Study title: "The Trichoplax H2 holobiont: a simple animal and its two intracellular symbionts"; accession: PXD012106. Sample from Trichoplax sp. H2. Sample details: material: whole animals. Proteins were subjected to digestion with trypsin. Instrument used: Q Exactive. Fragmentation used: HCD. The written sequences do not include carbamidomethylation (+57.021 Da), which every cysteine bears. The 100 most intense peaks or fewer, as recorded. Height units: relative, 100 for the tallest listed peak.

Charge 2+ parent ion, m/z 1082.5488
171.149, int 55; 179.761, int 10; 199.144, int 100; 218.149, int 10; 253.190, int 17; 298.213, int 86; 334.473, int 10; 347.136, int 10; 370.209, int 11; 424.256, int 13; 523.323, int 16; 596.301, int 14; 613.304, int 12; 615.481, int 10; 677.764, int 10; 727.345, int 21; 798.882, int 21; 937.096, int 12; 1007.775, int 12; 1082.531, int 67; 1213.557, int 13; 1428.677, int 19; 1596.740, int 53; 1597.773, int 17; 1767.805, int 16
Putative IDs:
1) VVVVGNPANTNCLVMSQYAK | good, 90%
Modifications: only the fixed ones
Elemental formula: C93H154N26O29S2
Monoisotopic mass: 2163.0816 Da
Precursor mass error: +0.6 ppm
Bonds covered: 9 of 19
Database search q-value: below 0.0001
Ions assigned:
171.15,a2
199.14,b2
218.15,y2
298.21,b3
347.14,int. MSQ
370.21,int. VVGN
596.30,y5
727.35,y6
798.88,y14++
1213.56,y10
1428.68,y12
1596.74,y14
1767.81,y16